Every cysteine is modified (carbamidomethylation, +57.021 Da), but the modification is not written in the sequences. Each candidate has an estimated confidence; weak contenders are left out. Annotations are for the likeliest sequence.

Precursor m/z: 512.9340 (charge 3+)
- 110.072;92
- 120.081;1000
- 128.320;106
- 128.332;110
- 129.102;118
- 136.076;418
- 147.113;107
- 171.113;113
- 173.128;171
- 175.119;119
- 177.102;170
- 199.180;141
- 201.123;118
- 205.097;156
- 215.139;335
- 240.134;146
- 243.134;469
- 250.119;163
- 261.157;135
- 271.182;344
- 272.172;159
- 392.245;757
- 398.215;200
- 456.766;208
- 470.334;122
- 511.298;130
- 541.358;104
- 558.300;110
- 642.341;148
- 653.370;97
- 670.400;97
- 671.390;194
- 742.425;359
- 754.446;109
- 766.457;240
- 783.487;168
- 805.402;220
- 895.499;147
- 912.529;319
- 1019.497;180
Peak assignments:
mz,ion
147.113,y1 +K
261.157,y2 +N
398.215,y3 +H
511.298,y4 +L
642.341,y5 +M
805.402,y6 +Y
1019.497,y8 +DV
205.097,b2 +FG
129.102,y1-H2O
177.102,a2
110.072,immonium H
120.081,immonium F
136.076,immonium Y
Peptide candidates:
- FGSLIDVYMLHNK (confident)
Modified residues: none
Chemical formula: C71H109N17O19S
Precursor error: -0.3 ppm
Share of listed intensity explained: 36%
Protein match: RRM domain-containing protein (PSYICH_LOCUS6091, A0A9P0CS20)
Position in protein: 422-434
Residues the ladder does not order: F1-G2, S3-I5, D6-V7
Probable co-eluting peptide: LGIALWAGPK (2+, m/z 513.31): b2 171.113, y5 558.300, y6 671.390, y7 742.425, y9 912.529

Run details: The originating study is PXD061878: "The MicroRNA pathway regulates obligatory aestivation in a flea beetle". The sample was prepared from Psylliodes chrysocephalus. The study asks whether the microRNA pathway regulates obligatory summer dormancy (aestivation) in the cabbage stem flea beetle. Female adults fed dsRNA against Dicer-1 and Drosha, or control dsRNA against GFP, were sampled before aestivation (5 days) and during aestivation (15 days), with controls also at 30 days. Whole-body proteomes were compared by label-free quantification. Digestion enzyme: trypsin. MS2 spectra: HCD, acquired on Q Exactive.